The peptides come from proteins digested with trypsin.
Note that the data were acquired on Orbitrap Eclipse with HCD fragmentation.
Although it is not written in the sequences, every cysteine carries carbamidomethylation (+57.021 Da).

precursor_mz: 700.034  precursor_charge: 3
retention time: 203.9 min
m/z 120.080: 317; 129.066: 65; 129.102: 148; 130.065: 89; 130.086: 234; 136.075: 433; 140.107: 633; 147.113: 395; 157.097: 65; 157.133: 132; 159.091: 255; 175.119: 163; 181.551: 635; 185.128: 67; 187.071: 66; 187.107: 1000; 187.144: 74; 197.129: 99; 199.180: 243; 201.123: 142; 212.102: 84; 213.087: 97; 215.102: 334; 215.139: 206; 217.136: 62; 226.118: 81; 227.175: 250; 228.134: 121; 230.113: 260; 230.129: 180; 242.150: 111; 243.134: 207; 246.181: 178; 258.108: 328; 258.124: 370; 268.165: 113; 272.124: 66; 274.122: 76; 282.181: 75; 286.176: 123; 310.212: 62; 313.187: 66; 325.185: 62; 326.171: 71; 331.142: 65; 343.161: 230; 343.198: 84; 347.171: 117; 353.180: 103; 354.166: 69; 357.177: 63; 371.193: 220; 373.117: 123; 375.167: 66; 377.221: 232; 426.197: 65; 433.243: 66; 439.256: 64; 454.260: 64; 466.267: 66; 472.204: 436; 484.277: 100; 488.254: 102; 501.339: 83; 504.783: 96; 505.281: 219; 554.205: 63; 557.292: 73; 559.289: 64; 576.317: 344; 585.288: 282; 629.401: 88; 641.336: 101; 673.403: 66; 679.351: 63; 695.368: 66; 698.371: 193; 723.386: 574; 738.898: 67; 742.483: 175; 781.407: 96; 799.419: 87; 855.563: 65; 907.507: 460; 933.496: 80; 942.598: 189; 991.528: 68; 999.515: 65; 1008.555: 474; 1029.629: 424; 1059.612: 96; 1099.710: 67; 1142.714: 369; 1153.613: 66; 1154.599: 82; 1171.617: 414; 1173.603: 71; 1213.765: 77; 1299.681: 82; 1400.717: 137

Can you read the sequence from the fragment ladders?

Precursor neutral mass is 2097.080 Da (m/z 700.034, charge state 3+).

y series, C-terminal end first, starting from the mass of water plus a proton (19.018):
y1 147.113: +128.095 = K
y2 246.181: +99.068 = V
y3 377.221: +131.040 = M
y4 505.281: +128.060 = Q
y5 576.317: +71.036 = A
y6 723.386: +147.069 = F
y(n) 907.507: +184.121 = maybe A + L/I; order not shown
y(n) 1008.555: +101.048 = T
y(n) 1171.617: +163.062 = Y
y(n) 1299.681: +128.064 = Q
y(n) 1400.717: +101.036 = T
MH+ exceeds the last y ion by 697.37, corresponding to a gap, not read here

The b ions, taken from the N-terminus, build up from a proton (1.007):
b2 215.102: +214.095 = maybe D + V; order not shown
b3 343.161: +128.059 = Q
b4 472.204: +129.043 = E
b5 585.288: +113.084 = L/I
b6 698.371: +113.083 = L/I
b7 799.419: +101.048 = T

The steps fix <214.095>QELLTQYT<184.121>FAQMVK, where a mass stands for residues that they leave open. L is written for L/I.

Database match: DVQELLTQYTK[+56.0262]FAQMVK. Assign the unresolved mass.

214.095 = DV (calculated 214.095)
184.121 = K[+56.0262] (calculated 184.121)
Whole peptide: calculated 2097.082 Da, measured 2097.080.

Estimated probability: 0.90
Peaks accounted for:
147.113  y1+ +K
246.181  y2+ +V
377.221  y3+ +M
505.281  y4+ +Q
576.317  y5+ +A
723.386  y6+ +F
907.507  y7+ +K[+56.0262]
454.260  y7++
1008.555  y8+ +T
504.783  y8++
1171.617  y9+ +Y
1299.681  y10+ +Q
1400.717  y11+ +T
215.102  b2+ +DV
343.161  b3+ +Q
472.204  b4+ +E
585.288  b5+ +L
698.371  b6+ +L
799.419  b7+ +T
129.102  y1-H2O+
130.086  y1-NH3+
488.254  y4-NH3+
559.289  y5-NH3+
991.528  y8-NH3+
1153.613  y9-H2O+
1154.599  y9-NH3+
641.336  y10-H2O++
933.496  y15-H2O++
781.407  b7-H2O+
679.351  b11-H2O++
187.107  a2+
557.292  a5+
187.144  LT-CO internal
197.129  LT-H2O internal
199.180  LL-CO internal
212.102  TQ-H2O internal
215.139  LT internal
227.175  LL internal
228.134  VQ internal
230.113  TQ internal
243.134  EL internal
258.108  QE internal
268.165  TK[+56.0262]-H2O internal
286.176  TK[+56.0262] internal
325.185  LTQ-H2O internal
331.142  AQM internal
343.198  LTQ internal
347.171  FAQ internal
353.180  QEL-H2O internal
357.177  VQE internal
371.193  QEL internal
433.243  TK[+56.0262]F internal
484.277  QELL internal
120.080  F immonium
136.075  Y immonium